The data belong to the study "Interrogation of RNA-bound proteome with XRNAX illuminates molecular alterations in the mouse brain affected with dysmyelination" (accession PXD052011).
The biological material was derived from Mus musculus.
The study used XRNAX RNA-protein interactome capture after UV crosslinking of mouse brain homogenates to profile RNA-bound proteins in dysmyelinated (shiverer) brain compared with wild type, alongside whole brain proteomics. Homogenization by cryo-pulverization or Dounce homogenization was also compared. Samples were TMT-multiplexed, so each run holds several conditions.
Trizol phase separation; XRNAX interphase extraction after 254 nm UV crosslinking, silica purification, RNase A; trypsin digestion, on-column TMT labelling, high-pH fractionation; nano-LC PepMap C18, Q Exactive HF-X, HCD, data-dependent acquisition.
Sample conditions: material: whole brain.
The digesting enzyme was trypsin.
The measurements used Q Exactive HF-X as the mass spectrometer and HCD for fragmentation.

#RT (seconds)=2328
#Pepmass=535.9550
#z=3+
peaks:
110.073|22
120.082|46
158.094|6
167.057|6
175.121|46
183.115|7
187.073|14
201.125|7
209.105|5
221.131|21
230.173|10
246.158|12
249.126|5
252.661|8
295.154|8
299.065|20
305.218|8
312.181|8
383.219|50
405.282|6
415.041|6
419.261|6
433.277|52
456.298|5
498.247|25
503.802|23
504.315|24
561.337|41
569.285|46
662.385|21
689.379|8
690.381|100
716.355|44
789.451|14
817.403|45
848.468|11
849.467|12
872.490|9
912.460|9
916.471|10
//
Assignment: (tmtpro)-QAGEVTFADAHR - confident, 99%
Mods: a TMTpro tag on the N-terminus; Formula: C63[13C]7H109N19[15N]2O22; Explained intensity: 84%; From protein: Serine/arginine-rich splicing factor 5 (Srsf5, O35326); Residues: 130-141; Species: Mus musculus; Residues the ladder does not order: none
Peak assignments:
175.121	y(1)
312.181	y(2)
383.219	y(3)
498.247	y(4)
569.285	y(5)
716.355	y(6)
817.403	y(7)
916.471	y(8)
433.277	b(1)
504.315	b(2)
561.337	b(3)
690.381	b(4)
789.451	b(5)
158.094	y(1)-NH3
295.154	y(2)-NH3
872.490	b(6)-H2O
405.282	a(1)
662.385	a(4)
183.115	internal-VT-H2O
187.073	internal-GE
201.125	internal-VT
209.105	internal-AH
221.131	internal-TF-CO
249.126	internal-TF
110.073	H immonium
120.082	F immonium
305.218	cleaved tag